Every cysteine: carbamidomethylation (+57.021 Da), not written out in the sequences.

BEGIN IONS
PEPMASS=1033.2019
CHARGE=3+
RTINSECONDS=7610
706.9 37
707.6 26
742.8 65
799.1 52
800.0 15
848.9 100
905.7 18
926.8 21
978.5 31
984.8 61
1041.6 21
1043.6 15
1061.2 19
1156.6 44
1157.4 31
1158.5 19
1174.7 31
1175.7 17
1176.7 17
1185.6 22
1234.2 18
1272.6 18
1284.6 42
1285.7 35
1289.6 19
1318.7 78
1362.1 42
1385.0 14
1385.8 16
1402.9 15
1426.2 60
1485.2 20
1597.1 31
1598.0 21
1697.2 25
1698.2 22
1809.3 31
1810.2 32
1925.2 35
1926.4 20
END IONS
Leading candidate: [+42.0106]-SEEQVNGVTQAVKALVLDPVTGEQVSKTE, 90%
PTMs: acetylation on the N-terminus; Monoisotopic mass: 3096.5827 Da; Precursor mass error: +0.4 ppm; Intensity explained: 54%; Backbone bonds with an ion: 11 of 28; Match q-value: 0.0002; Organism: Schizosaccharomyces pombe; Neutral mass: 3096.584 Da
Annotation:
ion	m/z
b(13)²⁺	706.9
b(14)²⁺	742.8
b(15)²⁺	799.1
b(16)²⁺	848.9
y(9)	978.5
y(22)²⁺	1156.6
y(11)	1174.7
y(11) isotope	1175.7
b(11)	1185.6
y(12)-NH3	1272.6
b(12)	1284.6
b(12) isotope	1285.7
y(12)	1289.6
y(13)-NH3	1385.8
y(13)	1402.9
y(28)²⁺	1485.2
b(15)	1597.1
b(15) isotope	1598.0
b(17)	1809.3
b(17) isotope	1810.2

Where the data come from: Organism of origin: Schizosaccharomyces pombe OY26. Conditions of this sample: strain: oy26; material: whole cell lysate; extract: in-gel digest with GluC. Protease used: Glu-C. MS instrument: LTQ Orbitrap Elite | fragmentation: CID. Fragment masses are of low resolution, good to about 0.5 m/z.